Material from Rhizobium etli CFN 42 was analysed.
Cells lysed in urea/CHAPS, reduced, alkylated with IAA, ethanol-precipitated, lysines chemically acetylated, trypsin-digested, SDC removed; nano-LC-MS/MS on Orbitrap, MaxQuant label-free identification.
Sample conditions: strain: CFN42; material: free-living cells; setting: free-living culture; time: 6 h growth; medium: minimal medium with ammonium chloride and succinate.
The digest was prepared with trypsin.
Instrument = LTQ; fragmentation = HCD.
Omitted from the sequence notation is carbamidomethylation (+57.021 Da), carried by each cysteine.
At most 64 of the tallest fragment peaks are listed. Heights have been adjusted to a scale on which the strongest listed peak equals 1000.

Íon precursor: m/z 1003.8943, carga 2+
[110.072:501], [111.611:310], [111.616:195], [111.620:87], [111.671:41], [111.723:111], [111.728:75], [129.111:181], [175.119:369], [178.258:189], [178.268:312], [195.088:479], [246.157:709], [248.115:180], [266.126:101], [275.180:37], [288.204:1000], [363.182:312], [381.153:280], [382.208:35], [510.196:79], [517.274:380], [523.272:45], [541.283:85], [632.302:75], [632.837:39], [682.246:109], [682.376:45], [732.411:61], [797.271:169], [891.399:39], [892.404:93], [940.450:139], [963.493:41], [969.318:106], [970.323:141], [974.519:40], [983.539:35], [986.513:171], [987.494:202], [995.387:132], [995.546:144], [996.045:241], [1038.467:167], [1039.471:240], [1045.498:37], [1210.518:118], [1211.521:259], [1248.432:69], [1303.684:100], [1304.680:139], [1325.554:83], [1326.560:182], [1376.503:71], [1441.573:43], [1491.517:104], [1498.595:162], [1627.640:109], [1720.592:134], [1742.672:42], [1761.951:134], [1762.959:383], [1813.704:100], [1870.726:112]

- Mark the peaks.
  175.119	y1
288.204	y2
517.274	y5
632.302	y6
891.399	y8
1038.467	y9
1210.518	y11
1325.554	y12
195.088	b2
266.126	b3
381.153	b4
510.196	b5
682.246	b7
797.271	b8
969.318	b10
248.115	b3-H2O
995.387	precursor-NH3++
110.072	Imm-H

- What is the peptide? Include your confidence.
  HGADEGDDGDFMQDGGDIR [very high, 99%]

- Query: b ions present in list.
  b2, b3, b4, b5, b7, b8 and b10.

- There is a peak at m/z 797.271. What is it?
  m/z 797.271: b8, the first 8 residues (HGADEGDD), charge 1+.

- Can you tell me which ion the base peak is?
  m/z: 288.204 | Ion: y2 | Description: the last 2 residues (IR), charge 1+

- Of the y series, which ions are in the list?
  y1, y2, y5, y6, y8, y9, y11 and y12.